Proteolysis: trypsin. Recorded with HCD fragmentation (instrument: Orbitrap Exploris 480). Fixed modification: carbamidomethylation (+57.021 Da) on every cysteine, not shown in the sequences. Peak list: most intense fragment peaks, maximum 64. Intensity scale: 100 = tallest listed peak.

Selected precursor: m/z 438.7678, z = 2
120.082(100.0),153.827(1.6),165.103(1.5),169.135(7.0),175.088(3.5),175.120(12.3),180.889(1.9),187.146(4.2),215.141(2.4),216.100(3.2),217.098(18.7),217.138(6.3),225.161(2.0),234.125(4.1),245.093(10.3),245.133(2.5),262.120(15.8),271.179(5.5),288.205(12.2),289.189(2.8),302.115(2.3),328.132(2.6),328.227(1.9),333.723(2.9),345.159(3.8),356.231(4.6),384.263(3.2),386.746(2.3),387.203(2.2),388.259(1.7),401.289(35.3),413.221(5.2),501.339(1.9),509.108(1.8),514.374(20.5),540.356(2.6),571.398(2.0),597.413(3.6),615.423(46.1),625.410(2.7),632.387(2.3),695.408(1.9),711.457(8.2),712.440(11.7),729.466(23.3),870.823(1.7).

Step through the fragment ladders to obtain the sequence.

With a charge of 2+, the precursor at m/z 438.7678 amounts to 875.521 Da as a neutral molecule.

y fragments, read from the C-terminus, starting with one water and one proton (19.018):
y1 175.120: +156.102 = R
y2 288.205: +113.085 = L/I
y3 401.289: +113.084 = L/I
y4 514.374: +113.085 = L/I
y5 615.423: +101.049 = T
y6 729.466: +114.043 = N
Final y -> MH+: 147.06 = F

matched_peptide = FNTIILR; calculated_mass = 875.523 Da. The steps do not tell L from I, so the letters chosen there are not shown by the ladders.

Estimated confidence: 99%
Peaks accounted for:
120.082 F immonium
615.423 y5
401.289 y3
729.466 y6
514.374 y4
262.120 b2
175.120 y1
288.205 y2
712.440 y6-17
245.093 b2-17
711.457 y6-18
271.179 y2-17
356.231 y6-18^2
187.146 int. TI-28
234.125 a2
345.159 b3-18
597.413 y5-18
384.263 y3-17
216.100 int. NT
215.141 int. TI
328.227 int. TII